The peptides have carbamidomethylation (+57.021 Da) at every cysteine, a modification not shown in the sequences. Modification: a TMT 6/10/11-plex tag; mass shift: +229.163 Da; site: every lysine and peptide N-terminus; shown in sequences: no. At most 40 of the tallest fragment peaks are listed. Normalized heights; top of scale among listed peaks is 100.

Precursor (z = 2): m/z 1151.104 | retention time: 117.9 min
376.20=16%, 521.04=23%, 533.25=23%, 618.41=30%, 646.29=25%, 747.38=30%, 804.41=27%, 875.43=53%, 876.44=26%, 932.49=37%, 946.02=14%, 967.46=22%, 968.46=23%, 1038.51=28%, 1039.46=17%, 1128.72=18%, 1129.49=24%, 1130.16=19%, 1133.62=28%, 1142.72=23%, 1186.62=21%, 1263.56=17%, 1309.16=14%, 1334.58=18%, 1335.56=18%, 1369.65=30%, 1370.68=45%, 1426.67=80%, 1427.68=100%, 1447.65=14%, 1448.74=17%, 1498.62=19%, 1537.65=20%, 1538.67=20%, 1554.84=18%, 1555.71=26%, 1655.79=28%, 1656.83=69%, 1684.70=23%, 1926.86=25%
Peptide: DTSITQGPSFAYGELEK - very high
Modifications: only the fixed ones | Chemical formula: C97[13C]8H163N21[15N]2O34 | Bonds covered: 10 of 16 | Precursor neutral mass: 2300.193 Da | Residues the ladder does not order: D1-S3, P8-F10, G13-E14, L15-E16
Interpreted peaks: [(376.20, "y(1)"), (618.41, "y(3)"), (804.41, "y(5)"), (967.46, "y(6)"), (1038.51, "y(7)"), (1369.65, "y(10)"), (1426.67, "y(11)"), (1554.84, "y(12)"), (1655.79, "y(13)"), (533.25, "b(3)"), (646.29, "b(4)"), (875.43, "b(6)"), (932.49, "b(7)"), (1263.56, "b(10)"), (1334.58, "b(11)"), (1537.65, "b(13)-17"), (747.38, "b(5) or y(4)"), (876.44, "b(6) isotope"), (1039.46, "y(7) isotope"), (1335.56, "b(11) isotope"), (1538.67, "b(13)-17 isotope")]

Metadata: The sample was taken from Homo sapiens. The digestion used trypsin. Setup: Orbitrap Fusion, CID. Fragments were measured at unit resolution, so match them within 0.5 m/z.